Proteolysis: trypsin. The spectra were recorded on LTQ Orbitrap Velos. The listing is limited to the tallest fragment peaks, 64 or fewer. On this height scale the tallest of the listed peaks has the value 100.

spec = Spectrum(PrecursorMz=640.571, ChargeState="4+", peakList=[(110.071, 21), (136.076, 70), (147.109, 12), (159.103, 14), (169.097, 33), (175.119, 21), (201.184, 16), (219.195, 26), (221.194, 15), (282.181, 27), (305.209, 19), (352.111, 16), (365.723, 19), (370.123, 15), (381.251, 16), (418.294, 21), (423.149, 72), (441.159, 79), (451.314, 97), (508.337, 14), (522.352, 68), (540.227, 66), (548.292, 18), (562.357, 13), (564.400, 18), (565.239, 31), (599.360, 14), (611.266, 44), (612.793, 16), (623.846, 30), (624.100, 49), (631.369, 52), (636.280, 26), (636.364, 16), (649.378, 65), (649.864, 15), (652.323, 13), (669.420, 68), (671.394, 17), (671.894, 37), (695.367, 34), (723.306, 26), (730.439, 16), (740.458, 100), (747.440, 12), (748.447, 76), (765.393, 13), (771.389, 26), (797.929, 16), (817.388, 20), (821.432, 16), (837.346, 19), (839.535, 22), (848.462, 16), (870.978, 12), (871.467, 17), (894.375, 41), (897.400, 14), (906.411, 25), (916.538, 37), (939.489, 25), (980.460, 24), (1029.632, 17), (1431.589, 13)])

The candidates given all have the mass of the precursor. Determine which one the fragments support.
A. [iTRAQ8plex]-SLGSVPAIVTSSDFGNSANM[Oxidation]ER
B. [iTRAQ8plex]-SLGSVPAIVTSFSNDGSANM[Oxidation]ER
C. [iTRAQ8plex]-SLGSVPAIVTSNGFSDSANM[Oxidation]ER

(A)
b and y ion matches: 13 for A, 11 for B and 11 for C.

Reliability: 99%
Fragment matches: 175.119 is y1+; 282.181 is internal PAI; 381.251 is internal VPAI; 562.357 is b3+; 565.239 is y4+; 631.369 is b4-H2O+; 636.280 is y5+; 649.378 is b4+; 723.306 is y6+; 730.439 is b5-H2O+; 748.447 is b5+; 837.346 is y7+; 894.375 is y8+; 897.400 is y17-H2O++; 906.411 is y17++; 916.538 is b7+; 1029.632 is b8+; 1431.589 is y13+